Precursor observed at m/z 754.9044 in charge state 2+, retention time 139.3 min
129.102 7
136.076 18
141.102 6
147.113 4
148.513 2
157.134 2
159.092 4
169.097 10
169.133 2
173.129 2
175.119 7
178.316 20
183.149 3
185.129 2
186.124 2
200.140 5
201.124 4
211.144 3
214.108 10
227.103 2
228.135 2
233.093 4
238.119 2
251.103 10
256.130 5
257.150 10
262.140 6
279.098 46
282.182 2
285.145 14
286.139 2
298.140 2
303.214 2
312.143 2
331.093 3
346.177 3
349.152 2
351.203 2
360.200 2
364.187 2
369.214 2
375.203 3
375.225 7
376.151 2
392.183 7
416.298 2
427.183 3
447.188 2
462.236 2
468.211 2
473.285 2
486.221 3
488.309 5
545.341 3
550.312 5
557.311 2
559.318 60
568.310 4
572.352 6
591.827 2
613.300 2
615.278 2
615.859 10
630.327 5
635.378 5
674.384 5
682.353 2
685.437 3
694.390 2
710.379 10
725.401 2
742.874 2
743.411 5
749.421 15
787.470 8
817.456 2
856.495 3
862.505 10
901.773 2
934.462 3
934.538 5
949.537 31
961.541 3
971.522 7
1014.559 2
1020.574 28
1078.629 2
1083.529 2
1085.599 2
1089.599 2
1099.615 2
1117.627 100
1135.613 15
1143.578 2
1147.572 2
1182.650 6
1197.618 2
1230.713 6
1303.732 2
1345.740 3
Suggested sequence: YDLPASINFILN[Deamidated]K [confident]
Modifications: deamidation on N12; Theoretical neutral mass: 1507.7922 Da; Cleavages seen: 12 of 12; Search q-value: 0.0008; Source protein: Lysosomal acid lipase/cholesteryl ester hydrolase (LIPA, P38571); Taxon: Homo sapiens
Assigned peaks: 147.113 is y1, 262.140 is y2, 375.225 is y3, 488.309 is y4, 635.378 is y5, 749.421 is y6, 862.505 is y7, 949.537 is y8, 1020.574 is y9, 1117.627 is y10, 559.318 is y10 2+, 1230.713 is y11, 615.859 is y11 2+, 1345.740 is y12, 279.098 is b2, 392.183 is b3, 129.102 is y1-H2O, 1099.615 is y10-H2O, 550.312 is y10-H2O 2+, 251.103 is a2, 364.187 is a3, 141.102 is int PA-CO, 169.097 is int PA, 173.129 is int SI-CO, 183.149 is int LP-CO, 200.140 is int IN-CO, 201.124 is int SI, 211.144 is int LP, 228.135 is int IN, 238.119 is int PAS-H2O, 256.130 is int PAS, 282.182 is int LPA, 369.214 is int LPAS, 375.203 is int INF, 462.236 is int SINF, 630.327 is int PASINF, 136.076 is imm Y

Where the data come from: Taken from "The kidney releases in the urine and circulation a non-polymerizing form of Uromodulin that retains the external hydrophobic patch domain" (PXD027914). Organism(s): Homo sapiens. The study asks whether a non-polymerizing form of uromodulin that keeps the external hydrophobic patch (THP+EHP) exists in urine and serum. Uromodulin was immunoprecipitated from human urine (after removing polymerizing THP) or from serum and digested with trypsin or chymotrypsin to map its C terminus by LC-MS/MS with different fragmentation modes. Sample details: method: Orbitrap Fusion Lumos, trypsin digest, EThcD. Digest: trypsin. Precursors were fragmented using HCD.